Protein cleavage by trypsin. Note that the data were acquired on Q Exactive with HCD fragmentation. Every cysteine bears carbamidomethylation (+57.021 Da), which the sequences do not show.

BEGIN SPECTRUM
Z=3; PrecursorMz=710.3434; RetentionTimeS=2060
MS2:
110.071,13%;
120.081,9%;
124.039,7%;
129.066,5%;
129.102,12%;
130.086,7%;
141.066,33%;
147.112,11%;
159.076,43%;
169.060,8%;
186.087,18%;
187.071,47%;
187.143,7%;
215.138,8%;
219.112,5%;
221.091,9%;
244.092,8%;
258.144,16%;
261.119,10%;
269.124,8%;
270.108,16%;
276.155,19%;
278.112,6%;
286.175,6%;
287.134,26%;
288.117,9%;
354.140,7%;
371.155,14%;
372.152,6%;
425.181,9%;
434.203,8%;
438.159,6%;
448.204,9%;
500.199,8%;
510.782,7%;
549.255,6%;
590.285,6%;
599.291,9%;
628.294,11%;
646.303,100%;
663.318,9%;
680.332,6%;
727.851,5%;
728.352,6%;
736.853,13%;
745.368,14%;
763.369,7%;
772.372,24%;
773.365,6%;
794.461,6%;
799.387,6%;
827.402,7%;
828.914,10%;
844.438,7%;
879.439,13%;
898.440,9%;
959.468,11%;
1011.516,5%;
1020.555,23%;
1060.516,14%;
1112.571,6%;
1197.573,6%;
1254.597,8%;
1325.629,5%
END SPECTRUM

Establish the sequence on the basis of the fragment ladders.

The 3+ precursor ion, m/z 710.3434, has neutral mass 2128.008 Da.

y-ion ladder, read starting at the C-terminus, from H2O plus a proton (19.018):
y1 147.112: +128.094 = K
y2 276.155: +129.043 = E
y4 448.204: +172.049 = a gap that could be D + G
y5 549.255: +101.051 = T
y6 646.303: +97.048 = P
y7 745.368: +99.065 = V
y8 844.438: +99.070 = V
y9 959.468: +115.030 = D
y10 1060.516: +101.048 = T
y11 1197.573: +137.057 = H
y12 1254.597: +57.024 = G
y13 1325.629: +71.032 = A
What remains between the final y ion and the whole peptide (MH+)? 803.39 = an open gap

b ladder, starting at 1.007 for a proton, read from the N-terminus:
b? 187.071: +186.064 = a gap that could be W, or A + D, or E + G
b? 244.092: +57.021 = G
b? 372.152: +128.060 = Q

Joining the ladders at b 372.152 and y 1325.629: 432.24 = an open gap

Sequence with mass gaps: [gap 186.064]GQ[gap 432.24]AGHTDVVPT[gap 172.049]EK.

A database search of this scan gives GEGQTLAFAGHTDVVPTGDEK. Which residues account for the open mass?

The gap of 186.064 is GE, calculated 186.064.
The gap of 432.24 is TLAF, calculated 432.237.
The gap of 172.049 is GD, calculated 172.048.
The peptide's calculated mass is 2128.007 Da.

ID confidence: very strong
Annotated peaks:
imm(H)	110.071
imm(F)	120.081
int. AG	129.066
y1-H2O	129.102
y1-NH3	130.086
y1	147.112
a2	159.076
b2-H2O	169.060
int. GQ	186.087
b2	187.071
int. TL-CO	187.143
int. TL	215.138
int. AF	219.112
b3	244.092
y2-H2O	258.144
int. GQT-H2O	269.124
y2	276.155
int. TLA	286.175
int. GQT	287.134
b4-H2O	354.140
int. PTGD	371.155
b4	372.152
y4	448.204
int. PTGDE	500.199
y5	549.255
y11-H2O++	590.285
y11++	599.291
y6-H2O	628.294
y6	646.303
y13++	663.318
y14-H2O++	727.851
y7-NH3	728.352
y14++	736.853
y7	745.368
y15-H2O++	763.369
y15++	772.372
y16++	828.914
y8	844.438
y17++	879.439
y9	959.468
y10	1060.516
y11	1197.573
y12	1254.597
y13	1325.629